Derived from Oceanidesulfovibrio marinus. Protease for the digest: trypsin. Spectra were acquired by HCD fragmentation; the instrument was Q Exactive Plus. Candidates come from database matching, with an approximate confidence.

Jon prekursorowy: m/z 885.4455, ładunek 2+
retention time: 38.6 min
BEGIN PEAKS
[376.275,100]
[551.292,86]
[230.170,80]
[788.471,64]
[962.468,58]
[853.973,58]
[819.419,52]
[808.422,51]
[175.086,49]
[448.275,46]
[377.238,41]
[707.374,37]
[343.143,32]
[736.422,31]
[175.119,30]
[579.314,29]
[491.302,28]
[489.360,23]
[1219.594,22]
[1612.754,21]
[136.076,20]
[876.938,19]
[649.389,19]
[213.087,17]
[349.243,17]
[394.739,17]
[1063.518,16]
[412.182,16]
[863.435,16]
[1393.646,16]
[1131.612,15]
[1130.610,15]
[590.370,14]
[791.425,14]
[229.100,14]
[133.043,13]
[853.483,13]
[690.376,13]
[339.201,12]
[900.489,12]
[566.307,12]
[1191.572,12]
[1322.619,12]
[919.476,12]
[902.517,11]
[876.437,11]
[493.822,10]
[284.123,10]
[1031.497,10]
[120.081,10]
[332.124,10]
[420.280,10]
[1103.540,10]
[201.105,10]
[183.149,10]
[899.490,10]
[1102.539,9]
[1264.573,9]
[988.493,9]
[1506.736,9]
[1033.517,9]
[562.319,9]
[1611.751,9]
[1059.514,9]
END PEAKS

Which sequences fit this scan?
(+229.16)-FAMQTPGAADFAASR
Reliability: almost certain, 99%

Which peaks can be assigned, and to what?
F immonium (120.081), y(1) (175.119), whole tag (230.170), a(1) (349.243), b(1) (377.238), int(PGAAD) (412.182), a(2) (420.280), b(2) (448.275), y(5) (551.292), b(3) (579.314), b(4) (707.374), b(5) (808.422), prec-H2O^2 (876.437), prec-NH3^2 (876.938), y(10) (962.468), y(11) (1063.518), y(12) (1191.572), b(10) (1219.594), y(13) (1322.619), y(14) (1393.646)

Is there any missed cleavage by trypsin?
None.

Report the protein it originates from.
Cytochrome d ubiquinol oxidase subunit II (E8L03_11610, A0ABX6NG06), residues 274 to 288 (shared; other genes: 1).

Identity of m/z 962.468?
The peak at m/z 962.468 comes from y(10), that is, the last 10 residues (PGAADFAASR), charge 1+.